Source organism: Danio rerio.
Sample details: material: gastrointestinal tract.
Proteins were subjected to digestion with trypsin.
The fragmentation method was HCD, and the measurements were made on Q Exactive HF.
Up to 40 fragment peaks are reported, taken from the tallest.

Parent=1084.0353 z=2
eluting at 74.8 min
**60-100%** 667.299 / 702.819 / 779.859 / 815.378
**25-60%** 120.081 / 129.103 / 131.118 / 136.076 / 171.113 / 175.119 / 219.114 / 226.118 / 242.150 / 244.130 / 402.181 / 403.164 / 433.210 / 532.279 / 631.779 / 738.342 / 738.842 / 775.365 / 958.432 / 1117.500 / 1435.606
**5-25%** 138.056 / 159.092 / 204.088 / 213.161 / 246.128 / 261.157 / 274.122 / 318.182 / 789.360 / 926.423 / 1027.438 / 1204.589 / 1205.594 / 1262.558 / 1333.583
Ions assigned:
- b_2, 219.11
- b_3, 318.18
- b_4, 433.21
- b_5, 532.28
- b_7, 775.37
- b_12, 1262.56
- int. AAT-H2O, 226.12
- int. AAT, 244.13
- imm. F, 120.08
What it could be:
1. AFVDVNEEGTEAAAATAAIVAF (prob. 0.90)
Modifications: none
Formula: C96H147N23O34
Calculated mass: 2166.0481 Da
Mass error: +3.7 ppm
Explained intensity: 25%
Bonds covered: 6 of 21
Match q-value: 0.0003
Protein match: Leukocyte elastase inhibitor isoform X1 (serpinb1, A0AC58I2K6)
Precursor neutral mass: 2166.056 Da
Cleavage: one end was not made by the enzyme